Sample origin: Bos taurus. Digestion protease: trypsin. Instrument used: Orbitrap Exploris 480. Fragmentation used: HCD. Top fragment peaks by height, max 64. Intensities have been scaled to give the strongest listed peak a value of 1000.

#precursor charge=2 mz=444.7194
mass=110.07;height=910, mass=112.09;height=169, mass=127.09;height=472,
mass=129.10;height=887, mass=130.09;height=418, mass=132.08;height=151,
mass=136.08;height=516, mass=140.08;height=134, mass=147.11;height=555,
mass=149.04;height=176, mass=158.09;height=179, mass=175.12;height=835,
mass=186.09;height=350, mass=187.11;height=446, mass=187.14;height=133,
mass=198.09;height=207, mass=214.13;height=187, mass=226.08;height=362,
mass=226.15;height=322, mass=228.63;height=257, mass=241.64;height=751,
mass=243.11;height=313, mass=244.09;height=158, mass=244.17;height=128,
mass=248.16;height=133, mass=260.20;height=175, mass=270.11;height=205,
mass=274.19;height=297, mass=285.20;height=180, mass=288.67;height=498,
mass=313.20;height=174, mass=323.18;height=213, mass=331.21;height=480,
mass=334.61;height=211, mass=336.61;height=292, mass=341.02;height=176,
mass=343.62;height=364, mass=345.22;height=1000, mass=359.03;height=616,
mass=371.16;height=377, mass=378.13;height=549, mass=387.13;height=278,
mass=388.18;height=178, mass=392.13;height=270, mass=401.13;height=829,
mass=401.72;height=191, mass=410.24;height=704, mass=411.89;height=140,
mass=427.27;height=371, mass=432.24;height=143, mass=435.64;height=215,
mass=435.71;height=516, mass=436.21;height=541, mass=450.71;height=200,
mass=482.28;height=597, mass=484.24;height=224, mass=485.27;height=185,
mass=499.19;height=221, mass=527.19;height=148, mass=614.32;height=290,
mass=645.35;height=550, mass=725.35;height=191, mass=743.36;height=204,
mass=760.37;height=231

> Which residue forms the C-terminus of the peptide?
It is arginine (R).

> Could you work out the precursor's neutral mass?
887.424 Da, calculated as (m/z − 1.00728) × 2.

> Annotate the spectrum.
345.22	y3
110.07	immonium H
175.12	y1
241.64	y4++
482.28	y4
645.35	y5
436.21	precursor-NH3++
435.71	precursor-H2O++
136.08	immonium Y
226.08	b2-H2O
274.19	y2
760.37	y6
323.18	y5++
158.09	y1-NH3
112.09	immonium R-NH3
244.09	b2
527.19	b4-NH3

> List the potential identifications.
QDYHAVR, 99%

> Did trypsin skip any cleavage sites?
It has none.

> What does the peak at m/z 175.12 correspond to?
The m/z 175.12 peak is y1, meaning the last residue (R), charge 1+.

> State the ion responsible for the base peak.
m/z 345.22, ion y3, the last 3 residues (AVR), charge 1+.